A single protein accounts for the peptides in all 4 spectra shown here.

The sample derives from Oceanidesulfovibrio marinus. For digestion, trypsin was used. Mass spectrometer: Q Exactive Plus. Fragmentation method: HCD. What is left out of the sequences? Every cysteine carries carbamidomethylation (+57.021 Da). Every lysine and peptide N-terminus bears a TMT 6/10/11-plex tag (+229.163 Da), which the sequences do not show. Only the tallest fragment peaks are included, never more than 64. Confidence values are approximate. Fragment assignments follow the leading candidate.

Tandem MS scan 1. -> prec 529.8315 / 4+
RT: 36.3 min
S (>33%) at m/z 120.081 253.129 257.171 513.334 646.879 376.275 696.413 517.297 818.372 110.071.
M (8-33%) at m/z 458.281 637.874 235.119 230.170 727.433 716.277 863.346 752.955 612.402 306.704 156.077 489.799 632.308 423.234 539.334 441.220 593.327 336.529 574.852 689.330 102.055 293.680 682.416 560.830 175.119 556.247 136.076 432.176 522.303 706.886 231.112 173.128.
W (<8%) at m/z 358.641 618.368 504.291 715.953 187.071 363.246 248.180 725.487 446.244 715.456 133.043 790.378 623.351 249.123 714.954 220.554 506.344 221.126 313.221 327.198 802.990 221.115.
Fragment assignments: 376.275 = y1 +K, 513.334 = y2 +H, 257.171 = y2++, 612.402 = y3 +V, 306.704 = y3++, 725.487 = y4 +L, 363.246 = y4++, 489.799 = b7++, 539.334 = b8++ +V, 574.852 = b9++ +A, 618.368 = b10++ +S, 646.879 = b11++ +G, 696.413 = b12++ +V, 752.955 = b13++ +L, 637.874 = b11-H2O++, 593.327 = internal PAVPVE, 102.055 = imm E, 110.071 = imm H, 230.170 = tag ion
Proposed sequence: RPAVPVEVASGVLVHK, 0.98
Probably mixed in: WTPLFCDHER [z=3] - 175.119 = y1, 441.220 = y3, 517.297 = b2, 556.247 = y4, 716.277 = y5, 727.433 = b4, 863.346 = y6

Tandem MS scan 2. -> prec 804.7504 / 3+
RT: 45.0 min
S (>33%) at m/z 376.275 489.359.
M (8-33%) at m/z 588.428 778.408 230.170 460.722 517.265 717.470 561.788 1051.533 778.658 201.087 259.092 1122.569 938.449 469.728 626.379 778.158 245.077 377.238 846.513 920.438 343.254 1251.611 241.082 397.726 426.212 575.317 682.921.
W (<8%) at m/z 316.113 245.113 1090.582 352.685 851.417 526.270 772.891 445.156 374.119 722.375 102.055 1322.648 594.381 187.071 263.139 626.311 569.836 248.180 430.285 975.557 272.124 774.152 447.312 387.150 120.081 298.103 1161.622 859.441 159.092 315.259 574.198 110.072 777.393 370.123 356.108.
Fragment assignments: 376.275 = y1 +K, 489.359 = y2 +L, 588.428 = y3 +V, 717.470 = y4 +E, 846.513 = y5 +E, 975.557 = y6 +E, 1090.582 = y7 +D, 1161.622 = y8 +A, 377.238 = b1 +F, 722.375 = b4 +PTM[+15.9949], 851.417 = b5 +E, 938.449 = b6 +S, 1051.533 = b7 +L, 1122.569 = b8 +A, 1251.611 = b9 +E, 1322.648 = b10 +A, 772.891 = y12-NH3++, 920.438 = b6-H2O, 187.071 = internal AD, 201.087 = internal AE, 241.082 = internal EE-H2O, 245.077 = internal DE, 259.092 = internal EE, 272.124 = internal AEA, 298.103 = internal EAD-H2O, 316.113 = internal EAD, 356.108 = internal DEE-H2O, 374.119 = internal DEE, 387.150 = internal AEAD, 445.156 = internal EADE, 102.055 = imm E, 120.081 = imm F, 230.170 = tag ion
Proposed sequence: FPTM[+15.9949]ESLAEADEEEVLK, 0.99

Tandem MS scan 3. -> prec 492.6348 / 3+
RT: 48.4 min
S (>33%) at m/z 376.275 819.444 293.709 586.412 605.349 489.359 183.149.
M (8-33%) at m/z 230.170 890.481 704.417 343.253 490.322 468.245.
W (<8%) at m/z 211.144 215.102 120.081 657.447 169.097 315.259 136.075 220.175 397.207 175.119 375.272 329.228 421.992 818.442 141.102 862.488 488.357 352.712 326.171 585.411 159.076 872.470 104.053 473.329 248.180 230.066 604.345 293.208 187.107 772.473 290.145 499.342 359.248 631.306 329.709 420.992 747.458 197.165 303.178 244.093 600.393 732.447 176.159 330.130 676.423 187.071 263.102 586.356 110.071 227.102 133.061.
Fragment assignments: 376.275 = y1 +K, 489.359 = y2 +I, 586.412 = y3 +P, 293.709 = y3++, 657.447 = y4 +A, 329.228 = y4++, 772.473 = y5 +D, 343.253 = b1 +L, 490.322 = b2 +F, 605.349 = b3 +D, 704.417 = b4 +V, 819.444 = b5 +D, 890.481 = b6 +A, 359.248 = y1-NH3, 872.470 = b6-H2O, 315.259 = a1, 676.423 = a4, 862.488 = a6, 141.102 = internal AP-CO, 159.076 = internal DA-CO, 169.097 = internal AP, 183.149 = internal PI-CO, 187.071 = internal DA, 187.107 = internal DV-CO, 211.144 = internal PI, 215.102 = internal DV, 263.102 = internal FD, 330.130 = internal DVD, 397.207 = internal DAPI, 120.081 = imm F, 230.170 = tag ion
Proposed sequence: LFDVDAPIK, 0.99

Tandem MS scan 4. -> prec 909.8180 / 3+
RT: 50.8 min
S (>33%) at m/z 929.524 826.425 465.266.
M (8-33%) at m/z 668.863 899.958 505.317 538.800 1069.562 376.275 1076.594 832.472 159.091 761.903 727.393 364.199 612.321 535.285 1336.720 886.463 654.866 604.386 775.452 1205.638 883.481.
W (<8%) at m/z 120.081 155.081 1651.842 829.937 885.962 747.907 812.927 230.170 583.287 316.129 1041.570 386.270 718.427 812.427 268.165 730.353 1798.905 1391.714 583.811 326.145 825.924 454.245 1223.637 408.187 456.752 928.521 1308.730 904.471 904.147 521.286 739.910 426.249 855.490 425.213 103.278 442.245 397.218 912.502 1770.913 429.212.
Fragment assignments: 376.275 = y1 +K, 505.317 = y2 +E, 604.386 = y3 +V, 718.427 = y4 +N, 775.452 = y5 +G, 832.472 = y6 +G, 929.524 = y7 +P, 465.266 = y7++, 1076.594 = y8 +F, 538.800 = y8++, 1205.638 = y9 +E, 1391.714 = y10 +W, 829.937 = y13++ +PGL, 386.270 = b1 +R, 727.393 = b4 +PED, 364.199 = b4++, 883.481 = b6 +GV, 442.245 = b6++, 1069.562 = b7 +W, 535.285 = b7++, 583.811 = b8++ +P, 1223.637 = b9 +G, 612.321 = b9++, 1336.720 = b10 +L, 668.863 = b10++, 761.903 = b11++ +W, 1651.842 = b12 +E, 826.425 = b12++, 1798.905 = b13 +F, 899.958 = b13++, 912.502 = y7-NH3, 456.752 = y7-NH3++, 855.490 = a6, 1041.570 = a7, 1308.730 = a10, 1770.913 = a13, 155.081 = internal PG, 268.165 = internal PGL, 316.129 = internal WE, 326.145 = internal PGGN, 425.213 = internal PGGNV, 429.212 = internal LWE, 454.245 = internal WPGL, 583.287 = internal PGLWE, 730.353 = internal PGLWEF, 120.081 = imm F, 159.091 = imm W, 230.170 = tag ion
Proposed sequence: RPEDGVWPGLWEFPGGNVEK, 0.99

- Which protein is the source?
  Adenine DNA glycosylase (mutY, A0ABX6NHL4).

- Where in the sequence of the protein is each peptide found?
  FPTMESLAEADEEEVLK (59-75), LFDVDAPIK (148-156), RPAVPVEVASGVLVHK (225-240), RPEDGVWPGLWEFPGGNVEK (248-267).

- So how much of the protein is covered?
  62 of 366 residues (17%).